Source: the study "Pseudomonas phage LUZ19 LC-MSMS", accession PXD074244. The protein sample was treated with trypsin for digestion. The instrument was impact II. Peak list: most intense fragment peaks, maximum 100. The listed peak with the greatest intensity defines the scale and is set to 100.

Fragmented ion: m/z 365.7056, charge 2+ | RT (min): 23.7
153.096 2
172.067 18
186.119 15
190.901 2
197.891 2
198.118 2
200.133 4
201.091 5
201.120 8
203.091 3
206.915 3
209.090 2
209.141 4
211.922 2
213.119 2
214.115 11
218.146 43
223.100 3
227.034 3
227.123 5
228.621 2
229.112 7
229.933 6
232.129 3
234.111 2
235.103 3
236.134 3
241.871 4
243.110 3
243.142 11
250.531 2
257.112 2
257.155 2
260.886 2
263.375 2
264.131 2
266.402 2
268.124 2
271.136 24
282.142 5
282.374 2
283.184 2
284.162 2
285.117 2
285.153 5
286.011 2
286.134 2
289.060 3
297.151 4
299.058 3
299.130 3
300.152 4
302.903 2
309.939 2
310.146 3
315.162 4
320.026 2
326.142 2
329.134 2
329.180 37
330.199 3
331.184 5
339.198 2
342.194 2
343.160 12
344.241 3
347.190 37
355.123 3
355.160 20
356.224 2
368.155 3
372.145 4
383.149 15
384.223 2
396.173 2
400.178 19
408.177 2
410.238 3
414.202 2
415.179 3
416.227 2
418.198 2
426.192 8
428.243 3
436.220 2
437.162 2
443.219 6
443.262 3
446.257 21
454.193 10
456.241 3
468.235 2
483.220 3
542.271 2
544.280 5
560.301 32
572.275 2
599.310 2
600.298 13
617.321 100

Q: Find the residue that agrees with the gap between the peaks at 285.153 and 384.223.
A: The gap amounts to 99.070; the matching residue is valine (V) at residue mass 99.068.

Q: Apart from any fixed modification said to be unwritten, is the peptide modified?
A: The answer is no.

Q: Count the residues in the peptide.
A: Its length is 7 residues.

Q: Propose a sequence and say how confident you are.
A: {"LGNVEAK": "secure"}

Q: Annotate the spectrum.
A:
y2-NH3 201.120
NV internal 214.115
y2 218.146
GNV internal 271.136
VEA-H2O internal 282.142
b3 285.153
VEA internal 300.152
y3-H2O 329.180
NVE internal 343.160
y3 347.190
a4 356.224
b4 384.223
GNVE internal 400.178
y4-H2O 428.243
y4 446.257
y5 560.301
y6-H2O 599.310
y6-NH3 600.298
y6 617.321